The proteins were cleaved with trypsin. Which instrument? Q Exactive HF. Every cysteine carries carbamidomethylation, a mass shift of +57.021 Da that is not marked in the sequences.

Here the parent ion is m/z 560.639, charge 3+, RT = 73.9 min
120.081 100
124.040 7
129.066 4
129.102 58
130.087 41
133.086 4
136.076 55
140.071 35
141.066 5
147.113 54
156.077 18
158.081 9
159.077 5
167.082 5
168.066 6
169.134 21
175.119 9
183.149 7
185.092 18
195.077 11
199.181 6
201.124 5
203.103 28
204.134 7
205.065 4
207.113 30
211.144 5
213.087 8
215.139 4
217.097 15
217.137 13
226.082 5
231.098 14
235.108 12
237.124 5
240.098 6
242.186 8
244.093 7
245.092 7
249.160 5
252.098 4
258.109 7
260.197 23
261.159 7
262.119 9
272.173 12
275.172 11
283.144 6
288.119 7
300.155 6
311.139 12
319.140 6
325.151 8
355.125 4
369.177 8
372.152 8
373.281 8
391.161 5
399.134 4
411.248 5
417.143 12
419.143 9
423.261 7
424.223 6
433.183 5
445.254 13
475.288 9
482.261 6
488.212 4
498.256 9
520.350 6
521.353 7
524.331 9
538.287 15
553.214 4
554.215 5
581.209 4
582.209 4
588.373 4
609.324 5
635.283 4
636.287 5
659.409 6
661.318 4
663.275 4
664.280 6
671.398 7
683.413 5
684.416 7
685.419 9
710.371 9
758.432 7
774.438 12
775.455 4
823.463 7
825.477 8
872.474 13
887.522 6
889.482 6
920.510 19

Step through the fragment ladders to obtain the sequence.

The precursor sits at m/z 560.639 with charge 3+, so the neutral mass is 1678.895 Da.

y ions read from the C-terminal end; the starting point is water plus a proton (19.018):
y1 147.113: +128.095 = K
y2 260.197: +113.084 = L/I
y3 423.261: +163.064 = Y
y4 538.287: +115.026 = D
y5 609.324: +71.037 = A
y6 710.371: +101.047 = T
y7 823.463: +113.092 = L/I
y8 920.510: +97.047 = P
Beyond the last y ion, up to the whole peptide (MH+): 759.39 = residues left unassigned

Beginning at a proton (1.007), read the b ions from the N-terminus:
b2 262.119: +261.112 = tentatively F + N, order unknown
b3 391.161: +129.042 = E

Given the precursor mass, the b ion at 391.161 and the y ion at 920.510 break bonds that are 369.24 apart: residues left unassigned

Putting the steps together: [261.112 Da]E[369.24 Da]PLTADYLK. This is not a full sequence. Mass does not tell L from I, so L stands for either.

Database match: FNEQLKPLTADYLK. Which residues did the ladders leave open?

261.112: FN, 261.111 by calculation
369.24: QLK, 369.238 by calculation
The whole peptide comes to 1678.893 Da, against 1678.895 measured.

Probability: 0.99
Marked peaks:
y1: 147.113
y2: 260.197
y3: 423.261
y4: 538.287
y5: 609.324
y6: 710.371
y7: 823.463
y8: 920.510
b2: 262.119
b3: 391.161
y1-H2O: 129.102
y1-NH3: 130.087
y2-H2O: 242.186
b2-NH3: 245.092
int(TAD): 288.119
int(NEQ): 372.152
int(PLTAD): 498.256
int(PLTADY): 661.318
imm(F): 120.081
imm(Y): 136.076
Probable co-eluting peptide: AYIDAISIAGK (2+), giving y2 204.134, b2 235.108, y3 275.172, y5 475.288, y6 588.373, y7 659.409, y8 774.438, y9 887.522